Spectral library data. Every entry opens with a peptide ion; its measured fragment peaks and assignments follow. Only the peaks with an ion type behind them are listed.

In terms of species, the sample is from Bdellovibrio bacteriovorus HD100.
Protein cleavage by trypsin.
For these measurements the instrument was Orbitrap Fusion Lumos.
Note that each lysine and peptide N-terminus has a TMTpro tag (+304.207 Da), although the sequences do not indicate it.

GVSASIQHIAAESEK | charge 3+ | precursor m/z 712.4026
947.547;100.0[b7] 542.806;75.3[b8^2]
938.510;66.4[y6] 110.071;43.0[immonium H]
819.492;34.9[b6] 706.404;34.8[b5]
867.473;27.8[y5] 599.347;26.3[b9^2]
667.391;25.0[y3] 796.433;21.2[y4]
451.318;19.0[y1] 634.865;17.1[b10^2]
1051.589;14.5[y7] 305.214;13.6[whole tag]
619.371;10.2[b4] 688.393;9.9[b5-H2O]
919.549;9.4[a7] 461.303;9.2[b2]
580.361;7.9[y2] 801.476;6.8[b6-H2O]
Probability: 0.99

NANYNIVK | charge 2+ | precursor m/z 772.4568
451.319;100.0[y1] 881.441;90.0[b5]
994.526;82.5[b6] 550.387;71.3[y2]
1093.594;64.8[b7] 604.336;57.7[b3]
763.944;56.5[p-NH3^2] 419.257;51.0[b1]
767.399;45.1[b4] 777.515;36.4[y4]
490.294;30.5[b2] 663.471;26.2[y3]
940.577;24.2[y5] 966.531;20.7[a6]
305.214;20.4[whole tag] 739.405;19.1[a4]
1054.621;19.1[y6] 1125.658;16.3[y7]
853.447;10.9[a5] 462.299;10.9[a2]
576.341;10.0[a3] 1076.568;8.7[b7-NH3]
391.262;8.4[a1] 864.412;8.0[b5-NH3]
977.498;7.0[b6-NH3] 1065.599;6.0[a7]
760.484;5.8[y4-NH3] 763.448;5.6[p-H2O^2]
Probability: 0.99